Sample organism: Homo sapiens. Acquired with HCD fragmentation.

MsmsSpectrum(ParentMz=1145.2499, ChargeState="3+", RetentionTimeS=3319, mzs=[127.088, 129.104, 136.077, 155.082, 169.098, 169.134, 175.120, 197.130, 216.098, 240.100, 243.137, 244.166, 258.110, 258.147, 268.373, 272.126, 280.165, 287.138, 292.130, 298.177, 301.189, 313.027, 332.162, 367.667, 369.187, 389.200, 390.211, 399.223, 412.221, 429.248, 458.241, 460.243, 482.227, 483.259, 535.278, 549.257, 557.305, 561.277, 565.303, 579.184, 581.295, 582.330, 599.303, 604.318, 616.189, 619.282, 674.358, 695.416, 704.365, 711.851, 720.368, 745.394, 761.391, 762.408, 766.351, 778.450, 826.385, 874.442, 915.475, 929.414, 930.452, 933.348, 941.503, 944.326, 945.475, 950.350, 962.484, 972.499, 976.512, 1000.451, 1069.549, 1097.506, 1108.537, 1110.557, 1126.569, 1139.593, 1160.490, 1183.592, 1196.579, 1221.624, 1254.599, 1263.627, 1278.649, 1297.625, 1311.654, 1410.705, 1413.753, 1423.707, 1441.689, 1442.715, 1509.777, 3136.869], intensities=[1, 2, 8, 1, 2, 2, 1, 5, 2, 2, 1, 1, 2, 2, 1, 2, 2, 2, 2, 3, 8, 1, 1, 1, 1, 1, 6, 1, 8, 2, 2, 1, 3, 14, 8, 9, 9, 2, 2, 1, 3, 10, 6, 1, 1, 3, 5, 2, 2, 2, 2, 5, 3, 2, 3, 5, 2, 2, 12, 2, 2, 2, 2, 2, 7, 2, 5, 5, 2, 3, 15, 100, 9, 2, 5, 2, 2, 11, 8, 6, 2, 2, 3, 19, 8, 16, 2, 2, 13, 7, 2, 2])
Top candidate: (ac)-KMKETAEAYLGQPVKHAVITVPAYFNDSQR
Chance of being right: 90%
Alternative assignments: nothing close
Modified residues: acetylation on the N-terminus
Molecular formula: C154H241N41O46S
Monoisotopic mass: 3432.7500 Da
From protein: Heat shock 70 kDa protein 6 (HSPA6, P17066)
Observed mass: 3432.728 Da
Annotation:
y(9)	1097.51
y(11)	1297.63
y(12)	1410.71
y(9)^2+	549.26
y(10)	1196.58
Imm-Y	136.08
y(3)	390.21
y(6)	766.35
int(TVP)	298.18
y(8)	1000.45
y(5)	619.28
y(13)	1509.78
y(7)	929.41
int(TVP-H2O)	280.17
int(AEA)	272.13
precursor-NH3^3+	1139.59
int(PAY)	332.16
y(1)	175.12